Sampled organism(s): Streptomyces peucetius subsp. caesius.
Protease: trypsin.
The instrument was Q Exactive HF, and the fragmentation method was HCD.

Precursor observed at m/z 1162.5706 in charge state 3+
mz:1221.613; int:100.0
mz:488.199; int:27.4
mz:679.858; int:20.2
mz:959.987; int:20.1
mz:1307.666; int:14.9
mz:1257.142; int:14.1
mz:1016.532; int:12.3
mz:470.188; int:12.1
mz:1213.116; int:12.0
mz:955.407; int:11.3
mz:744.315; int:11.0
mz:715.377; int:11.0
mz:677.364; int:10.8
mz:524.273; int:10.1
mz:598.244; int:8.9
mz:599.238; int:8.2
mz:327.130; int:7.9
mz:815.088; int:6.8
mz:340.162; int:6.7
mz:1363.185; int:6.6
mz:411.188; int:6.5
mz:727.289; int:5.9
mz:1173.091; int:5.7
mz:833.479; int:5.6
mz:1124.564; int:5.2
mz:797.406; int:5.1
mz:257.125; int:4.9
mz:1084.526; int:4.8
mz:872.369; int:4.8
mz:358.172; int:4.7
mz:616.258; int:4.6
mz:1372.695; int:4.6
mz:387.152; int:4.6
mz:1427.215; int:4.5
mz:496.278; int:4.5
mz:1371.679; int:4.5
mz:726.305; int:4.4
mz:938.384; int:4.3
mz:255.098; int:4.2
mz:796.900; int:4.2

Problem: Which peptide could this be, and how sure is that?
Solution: (+42.01)-TENTQQQTAPPSELPTQYAPAEVERPLYER
Probability: 99%

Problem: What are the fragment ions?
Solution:
y21(2+)	1221.613
b4	488.199
y11(2+)	679.858
y16(2+)	959.987
y23(2+)	1307.666
y22(2+)	1257.142
y17(2+)	1016.532
b4-18	470.188
y21-17(2+)	1213.116
b8-18	955.407
b6	744.315
y12(2+)	715.377
y5	677.364
int. PPSEL	524.273
b5-18	598.244
b5-17	599.238
int. TQQ-18	340.162
y24-17(2+)	1363.185
int. PPSE	411.188
b6-17	727.289
y20(2+)	1173.091
y19(2+)	1124.564
y13(2+) 13C	797.406
int. QQ	257.125
b7	872.369
int. TQQ	358.172
b5	616.258
b3	387.152
y25-17(2+)	1427.215
y24(2+)	1371.679
b6-18	726.305
b2-18	255.098
y13(2+)	796.900

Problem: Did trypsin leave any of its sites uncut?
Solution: No missed sites.

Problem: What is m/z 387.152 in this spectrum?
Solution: m/z 387.152, ion b3, the first 3 residues (TEN), charge 1+.

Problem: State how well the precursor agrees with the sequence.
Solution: The computed m/z is 1162.5655; the error is therefore +4.4 ppm.

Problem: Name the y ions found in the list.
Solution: y5, y11, y12, y13, y16, y17, y19, y20, y21, y22, y23 and y24.